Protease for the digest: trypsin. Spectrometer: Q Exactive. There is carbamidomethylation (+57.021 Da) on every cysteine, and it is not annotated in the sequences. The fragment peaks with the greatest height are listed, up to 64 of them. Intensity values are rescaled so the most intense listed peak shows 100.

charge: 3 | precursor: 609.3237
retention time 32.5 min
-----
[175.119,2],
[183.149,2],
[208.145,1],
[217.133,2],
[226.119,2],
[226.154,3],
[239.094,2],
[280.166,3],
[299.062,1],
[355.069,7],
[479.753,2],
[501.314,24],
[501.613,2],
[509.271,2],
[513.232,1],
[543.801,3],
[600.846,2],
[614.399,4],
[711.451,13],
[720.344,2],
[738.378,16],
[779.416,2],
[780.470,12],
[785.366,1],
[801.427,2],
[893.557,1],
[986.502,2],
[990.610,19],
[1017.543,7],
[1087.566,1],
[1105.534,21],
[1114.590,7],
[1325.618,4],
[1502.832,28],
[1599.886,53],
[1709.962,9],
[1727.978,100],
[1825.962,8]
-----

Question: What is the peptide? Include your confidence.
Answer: {"KPPQTGEPLS[Phospho]PLPTKR": 0.99}

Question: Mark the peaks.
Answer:
- y1, 175.119
- b2-H2O, 208.145
- b4-H2O++, 217.133
- PQ internal, 226.119
- b2, 226.154
- y4, 501.314
- b10-H3PO4++, 509.271
- PQTGE internal, 513.232
- y5, 614.399
- y6, 711.451
- b7, 738.378
- y7-H3PO4, 780.470
- y8-H3PO4, 893.557
- y9-H3PO4, 990.610
- b10-H3PO4, 1017.543
- b11-H3PO4, 1114.590
- y14-H3PO4, 1502.832
- y15-H3PO4, 1599.886
- precursor, 1825.962

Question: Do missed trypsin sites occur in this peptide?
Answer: Yes: after K15 (1 in all).

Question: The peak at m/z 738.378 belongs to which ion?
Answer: The peak at m/z 738.378 is assigned to b7, which represents the first 7 residues (KPPQTGE), charge 1+.